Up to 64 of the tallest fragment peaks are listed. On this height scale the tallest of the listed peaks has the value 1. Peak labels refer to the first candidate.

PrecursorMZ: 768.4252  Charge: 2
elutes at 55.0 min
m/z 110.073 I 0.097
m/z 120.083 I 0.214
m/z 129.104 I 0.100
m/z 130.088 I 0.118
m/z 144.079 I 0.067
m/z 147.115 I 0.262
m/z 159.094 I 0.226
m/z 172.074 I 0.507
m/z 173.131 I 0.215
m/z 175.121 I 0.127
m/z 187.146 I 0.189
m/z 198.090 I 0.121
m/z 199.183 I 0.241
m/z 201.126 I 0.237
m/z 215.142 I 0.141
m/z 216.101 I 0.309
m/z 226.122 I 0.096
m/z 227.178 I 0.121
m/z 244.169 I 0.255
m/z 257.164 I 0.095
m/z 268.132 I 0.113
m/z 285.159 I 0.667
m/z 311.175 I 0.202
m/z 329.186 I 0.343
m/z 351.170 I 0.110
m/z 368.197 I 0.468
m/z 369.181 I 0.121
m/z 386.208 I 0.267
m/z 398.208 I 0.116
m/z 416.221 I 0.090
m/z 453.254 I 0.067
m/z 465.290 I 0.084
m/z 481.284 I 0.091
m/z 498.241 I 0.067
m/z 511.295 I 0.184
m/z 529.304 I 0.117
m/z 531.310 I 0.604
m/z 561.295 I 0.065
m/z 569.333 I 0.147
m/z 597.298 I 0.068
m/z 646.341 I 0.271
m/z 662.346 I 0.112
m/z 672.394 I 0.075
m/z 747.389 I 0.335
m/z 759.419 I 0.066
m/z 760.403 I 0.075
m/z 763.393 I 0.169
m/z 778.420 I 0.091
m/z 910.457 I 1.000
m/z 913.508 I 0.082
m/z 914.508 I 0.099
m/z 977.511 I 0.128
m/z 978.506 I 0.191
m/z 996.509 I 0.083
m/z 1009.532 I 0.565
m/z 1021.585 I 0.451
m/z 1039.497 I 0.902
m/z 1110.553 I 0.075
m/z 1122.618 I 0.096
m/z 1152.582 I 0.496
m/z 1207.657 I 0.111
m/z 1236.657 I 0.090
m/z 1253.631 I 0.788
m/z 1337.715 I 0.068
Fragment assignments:
129.104 y1-18
130.088 y1-17
147.115 y1
159.094 immonium W
198.090 b2-18
216.101 b2
244.169 y2
311.175 b3-18
329.186 b3
453.254 int. PQNL
498.241 b4-17
511.295 y9^2+
569.333 y5
759.419 parent-18^2+
1021.585 y9
1207.657 y10
Leading candidate: QSIWPQNLPDIPK - 0.99
PTMs: none
Formula: C71H110N18O20
Theoretical neutral mass: 1534.8144 Da
Mass error: +14.0 ppm
Matched intensity: 21%
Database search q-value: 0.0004
Protein: Glutamate--cysteine ligase (KII88_04925, A0AB35FZD6)
Protein positions: 425-437
Looks chimeric with: SLTNIVFTTGDLEK (2+, m/z 769.42): b2 201.126, b4 416.221, b5 529.304, y5 561.295, y6 662.346, y7 763.393, y8 910.457, y9 1009.532, y10 1122.618, y11 1236.657, y12 1337.715

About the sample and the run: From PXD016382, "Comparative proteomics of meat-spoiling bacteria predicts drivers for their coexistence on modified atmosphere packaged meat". Sample details: material: bacterial cells; medium: meat simulation medium; time: exponential growth phase. Proteolytic enzyme: trypsin. How were the spectra acquired? On Q Exactive HF-X, using HCD.